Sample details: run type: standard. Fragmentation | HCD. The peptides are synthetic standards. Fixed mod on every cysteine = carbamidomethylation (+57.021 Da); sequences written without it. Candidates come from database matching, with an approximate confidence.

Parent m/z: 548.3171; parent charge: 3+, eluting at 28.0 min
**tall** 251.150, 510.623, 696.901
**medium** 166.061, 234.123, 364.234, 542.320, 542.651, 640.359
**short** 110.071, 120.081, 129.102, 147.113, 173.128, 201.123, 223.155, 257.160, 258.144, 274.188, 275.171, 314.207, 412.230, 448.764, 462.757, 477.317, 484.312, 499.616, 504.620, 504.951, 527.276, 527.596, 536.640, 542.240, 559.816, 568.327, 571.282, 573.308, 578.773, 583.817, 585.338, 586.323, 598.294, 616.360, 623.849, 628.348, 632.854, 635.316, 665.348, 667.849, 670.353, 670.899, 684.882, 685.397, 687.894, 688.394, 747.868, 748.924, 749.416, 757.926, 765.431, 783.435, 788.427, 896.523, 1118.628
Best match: IHLLLERGIGEHQK [99%]
Modifications: none | Chemical formula: C73H123N23O20 | Error: -1.2 ppm | Intensity explained: 67% | Neutral mass: 1641.929 Da | Residues the ladder does not order: R7-I9, G10-E11
Fragment matches: {"y1": 147.11, "y2": 275.17, "y3": 412.23, "y5": 598.29, "y8^2": 462.76, "y9^2": 527.28, "y10^2": 583.82, "y11^2": 640.36, "y12^2": 696.90, "y13^2": 765.43, "y13^3": 510.62, "b2": 251.15, "b3": 364.23, "b4": 477.32, "b11^2": 616.36, "b13^2": 748.92, "y1-H2O": 129.10, "y2-H2O": 257.16, "y2-NH3": 258.14, "y12-H2O^2": 687.89, "y12-NH3^2": 688.39, "a2": 223.16, "immonium H": 110.07}